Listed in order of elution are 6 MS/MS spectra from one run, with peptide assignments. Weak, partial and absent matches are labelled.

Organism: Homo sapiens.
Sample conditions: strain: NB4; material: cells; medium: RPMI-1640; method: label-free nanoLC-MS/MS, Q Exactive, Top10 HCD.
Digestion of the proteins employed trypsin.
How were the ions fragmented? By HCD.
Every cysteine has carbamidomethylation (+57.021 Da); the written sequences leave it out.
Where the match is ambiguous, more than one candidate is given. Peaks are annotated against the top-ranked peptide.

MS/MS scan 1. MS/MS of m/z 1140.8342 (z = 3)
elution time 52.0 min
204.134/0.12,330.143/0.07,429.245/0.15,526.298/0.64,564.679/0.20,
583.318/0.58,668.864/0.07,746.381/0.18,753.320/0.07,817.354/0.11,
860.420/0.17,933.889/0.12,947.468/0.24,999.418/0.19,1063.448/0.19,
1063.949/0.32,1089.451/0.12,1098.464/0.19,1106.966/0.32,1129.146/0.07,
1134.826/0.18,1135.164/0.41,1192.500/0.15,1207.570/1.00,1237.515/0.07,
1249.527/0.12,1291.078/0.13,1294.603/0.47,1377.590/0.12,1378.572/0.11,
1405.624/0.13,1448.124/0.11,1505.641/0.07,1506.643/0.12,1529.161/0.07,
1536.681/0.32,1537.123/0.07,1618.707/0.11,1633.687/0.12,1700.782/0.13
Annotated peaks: y2 +GK = 204.134; y4 +PQ = 429.245; y5 +P = 526.298; y6 +G = 583.318; y7 +Y = 746.381; y8 +N = 860.420; y9 +S = 947.468; y11 +PY = 1207.570; y12 +S = 1294.603; b11 = 1192.500; b12 +G = 1249.527; b13 +Q = 1377.590; b14 +Q = 1505.641; b14++ = 753.320; b15 +Q = 1633.687; b15++ = 817.354; b18++ +SYN = 999.418; b19++ +Q = 1063.448; b20++ +S = 1106.966; y13-NH3 = 1405.624; b3-H2O = 330.143; b17-NH3++ = 933.889; b20-NH3++ = 1098.464; prec-NH3+++ = 1134.826; b19++ 13C = 1063.949; prec-NH3+++ 13C = 1135.164; b14 13C = 1506.643
Assignment: PSYGSGYQSHQGQQQSYNQSPYSNYGPPQGK picked at isotope +1
Conf.: 85%
Alternatives: n/a
Calculated mass: 3418.4875 Da
Matched intensity: 81%
Protein: Interleukin enhancer-binding factor 3 (ILF3, Q12906)

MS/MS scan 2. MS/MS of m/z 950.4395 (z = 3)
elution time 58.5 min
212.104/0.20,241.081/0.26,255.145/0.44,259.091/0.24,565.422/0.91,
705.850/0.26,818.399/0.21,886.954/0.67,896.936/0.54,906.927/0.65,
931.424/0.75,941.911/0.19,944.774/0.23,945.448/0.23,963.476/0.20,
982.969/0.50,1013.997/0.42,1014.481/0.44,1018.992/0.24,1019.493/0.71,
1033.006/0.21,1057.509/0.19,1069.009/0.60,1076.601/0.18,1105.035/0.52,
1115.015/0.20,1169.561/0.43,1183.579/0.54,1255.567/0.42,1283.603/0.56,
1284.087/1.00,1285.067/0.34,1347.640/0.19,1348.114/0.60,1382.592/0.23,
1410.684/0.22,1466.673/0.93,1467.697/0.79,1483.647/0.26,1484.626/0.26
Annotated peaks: y11 = 1410.684; y11++ = 705.850; y13++ +PQ = 818.399; y18++ = 982.969; y20++ +TA = 1069.009; y25++ = 1283.603; y27++ +GA = 1347.640; b3 +GPG = 212.104; y17-H2O++ = 945.448
Assignment: GPGAGGDEATAGGGSAPQPPRLEYYESEK picked at isotope +1
Conf.: 90%
Alternatives: n/a
Calculated mass: 2847.2947 Da
Matched intensity: 18%
Protein: Insulin receptor substrate 2 (IRS2, Q9Y4H2)

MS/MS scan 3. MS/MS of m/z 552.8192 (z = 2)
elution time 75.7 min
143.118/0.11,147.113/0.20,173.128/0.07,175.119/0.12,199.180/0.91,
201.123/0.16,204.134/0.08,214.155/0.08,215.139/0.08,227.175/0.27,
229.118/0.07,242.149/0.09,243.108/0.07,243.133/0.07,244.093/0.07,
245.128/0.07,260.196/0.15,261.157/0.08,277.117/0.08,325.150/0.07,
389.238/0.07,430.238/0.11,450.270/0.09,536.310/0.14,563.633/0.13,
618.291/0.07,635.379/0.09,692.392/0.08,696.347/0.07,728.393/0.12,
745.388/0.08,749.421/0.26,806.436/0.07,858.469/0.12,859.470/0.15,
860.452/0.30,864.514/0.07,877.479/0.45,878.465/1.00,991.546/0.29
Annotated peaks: y1 +K = 147.113; y2 +I = 260.196; y3 +E = 389.238; y4 +F = 536.310; y5 +V = 635.379; y6 +N = 749.421; y7 +Q[Deamidated] = 878.465; y8 +I = 991.546; b2 +LI = 227.175; y7-H2O = 860.452; a2 = 199.180; internal IQ[Deamidated]-CO = 215.139; internal IQ[Deamidated] = 243.133; internal Q[Deamidated]N = 244.093; internal FE = 277.117
Assignment: LIQ[Deamidated]NVFEIK
Conf.: 98%
Alternatives: n/a
Calculated mass: 1103.6227 Da
Matched intensity: 60%
Protein: Exocyst complex component 5 (EXOC5, O00471)

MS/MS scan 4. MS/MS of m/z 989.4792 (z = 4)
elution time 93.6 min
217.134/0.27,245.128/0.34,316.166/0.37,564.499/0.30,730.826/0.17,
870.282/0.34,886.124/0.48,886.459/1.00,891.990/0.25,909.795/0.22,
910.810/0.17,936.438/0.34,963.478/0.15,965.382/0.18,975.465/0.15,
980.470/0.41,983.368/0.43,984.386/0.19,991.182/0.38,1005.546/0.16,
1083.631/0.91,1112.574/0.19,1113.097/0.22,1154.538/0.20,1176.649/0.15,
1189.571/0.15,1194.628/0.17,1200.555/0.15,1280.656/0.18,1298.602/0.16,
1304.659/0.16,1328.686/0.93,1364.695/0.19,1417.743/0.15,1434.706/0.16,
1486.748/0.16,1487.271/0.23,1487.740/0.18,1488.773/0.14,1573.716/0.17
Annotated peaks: y10 = 1083.631; y17++ = 891.990; y19++ +NI = 1005.546; y25++ = 1328.686; y25+++ = 886.124; y26+++ +A = 909.795; y28+++ +PF = 991.182; b8 = 870.282; b9 +I = 983.368; b9-H2O = 965.382; internal PFA = 316.166; y25+++ 13C = 886.459
Assignment: DGSCSAEYIPFAPGDYDVNITYGGAHIPGSPFRVPVK picked at isotope +1
Conf.: 40%
Alternatives: DGSCSAEYIPFAPGDYDVN[Deamidated]ITYGGAHIPGSPFRVPVK (20%)
A deamidated peptide is hard to tell from a heavier isotope of the unmodified one.

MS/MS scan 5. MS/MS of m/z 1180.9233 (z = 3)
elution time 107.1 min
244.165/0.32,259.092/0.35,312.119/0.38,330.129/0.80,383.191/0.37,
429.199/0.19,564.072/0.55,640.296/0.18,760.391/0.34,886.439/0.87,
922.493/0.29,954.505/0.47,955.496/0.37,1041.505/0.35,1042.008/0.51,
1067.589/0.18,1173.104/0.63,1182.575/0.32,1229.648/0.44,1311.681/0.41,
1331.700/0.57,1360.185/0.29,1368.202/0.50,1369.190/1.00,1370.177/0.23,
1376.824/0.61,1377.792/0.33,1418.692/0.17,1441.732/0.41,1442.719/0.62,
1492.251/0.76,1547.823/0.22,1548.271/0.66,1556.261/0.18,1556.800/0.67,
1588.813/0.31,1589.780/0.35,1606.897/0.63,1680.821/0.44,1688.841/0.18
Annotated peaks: y2 +PK = 244.165; y9 = 954.505; y10 +L = 1067.589; y17++ = 922.493; y21++ = 1173.104; y22++ +L = 1229.648; y24++ +NY = 1368.202; y25++ +F = 1441.732; y26++ +T = 1492.251; b2 +EE = 259.092; b3 +A = 330.129; b4 +V = 429.199; b3-H2O = 312.119; b6-H2O = 640.296; b25-H2O++ = 1418.692
Assignment: EEAVQTFNYLCDLIESNHPIVLGPNNTNLPK picked at isotope +1
Conf.: 90%
Alternatives: n/a
Calculated mass: 3538.7402 Da
Matched intensity: 35%
Protein: Importin-5 (IPO5, O00410)

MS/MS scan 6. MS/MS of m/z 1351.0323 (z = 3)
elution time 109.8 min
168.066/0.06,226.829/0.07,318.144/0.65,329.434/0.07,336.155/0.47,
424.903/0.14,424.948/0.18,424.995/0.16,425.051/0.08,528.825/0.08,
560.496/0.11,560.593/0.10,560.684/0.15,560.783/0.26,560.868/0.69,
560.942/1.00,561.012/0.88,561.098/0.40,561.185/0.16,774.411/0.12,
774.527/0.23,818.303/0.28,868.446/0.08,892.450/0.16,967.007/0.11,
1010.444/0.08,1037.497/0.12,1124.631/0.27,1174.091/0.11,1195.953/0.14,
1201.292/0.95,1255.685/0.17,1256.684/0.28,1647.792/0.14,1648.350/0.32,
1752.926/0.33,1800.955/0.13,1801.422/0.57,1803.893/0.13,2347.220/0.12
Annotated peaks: y8 = 892.450; y10++ +LD = 560.783; y21++ = 1174.091; y33++ = 1801.422; b3 +STF = 336.155; b17 = 1800.955; b3-H2O = 318.144
Assignment: STFLPPLPTSVQNLAHPPEVVLTDFQTLDGSQYNPVK picked at isotope +1
Conf.: 60%
Alternatives: n/a